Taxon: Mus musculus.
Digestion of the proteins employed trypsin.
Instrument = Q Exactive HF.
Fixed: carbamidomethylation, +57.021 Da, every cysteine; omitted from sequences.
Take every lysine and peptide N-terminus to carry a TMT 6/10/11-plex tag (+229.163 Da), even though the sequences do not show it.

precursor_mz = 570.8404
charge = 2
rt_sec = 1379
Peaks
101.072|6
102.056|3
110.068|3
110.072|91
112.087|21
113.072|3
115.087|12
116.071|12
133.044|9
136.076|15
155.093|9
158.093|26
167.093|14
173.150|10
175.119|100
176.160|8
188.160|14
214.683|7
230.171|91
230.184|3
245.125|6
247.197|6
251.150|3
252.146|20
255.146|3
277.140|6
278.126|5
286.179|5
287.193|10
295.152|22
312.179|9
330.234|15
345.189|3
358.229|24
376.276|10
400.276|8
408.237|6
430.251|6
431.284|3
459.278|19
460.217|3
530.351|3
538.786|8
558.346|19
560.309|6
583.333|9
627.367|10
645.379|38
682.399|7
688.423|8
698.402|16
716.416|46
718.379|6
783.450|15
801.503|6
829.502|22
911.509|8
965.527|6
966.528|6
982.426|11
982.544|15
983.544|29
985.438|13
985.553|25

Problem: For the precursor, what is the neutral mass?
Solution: Multiplying (m/z − 1.00728) by 2 gives a neutral mass of 1139.666 Da.

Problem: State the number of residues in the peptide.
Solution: 8 residues in total.

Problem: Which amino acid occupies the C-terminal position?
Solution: It is arginine (R).

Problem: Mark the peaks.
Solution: 175.119 (y1 +R), 312.179 (y2 +H), 583.333 (y5 +SAL), 682.399 (y6 +V), 783.450 (y7 +T), 358.229 (b1 +Q), 459.278 (b2 +T), 558.346 (b3 +V), 645.379 (b4 +S), 716.416 (b5 +A), 829.502 (b6 +L), 158.093 (y1-NH3), 295.152 (y2-NH3), 408.237 (y3-NH3), 627.367 (b4-H2O), 698.402 (b5-H2O), 330.234 (a1), 431.284 (a2), 530.351 (a3), 688.423 (a5), 801.503 (a6), 251.150 (internal-LH), 101.072 (Q immonium), 110.072 (H immonium), 112.087 (R-NH3 immonium), 230.171 (intact tag)

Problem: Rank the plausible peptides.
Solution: QTVSALHR, 0.99

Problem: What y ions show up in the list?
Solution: y1, y2, y5, y6 and y7.

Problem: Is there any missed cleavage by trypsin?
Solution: No missed cleavages.

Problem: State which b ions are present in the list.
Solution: b1, b2, b3, b4, b5 and b6.

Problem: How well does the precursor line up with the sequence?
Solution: Taking 570.8380 as the calculated m/z, the error equals +4.2 ppm.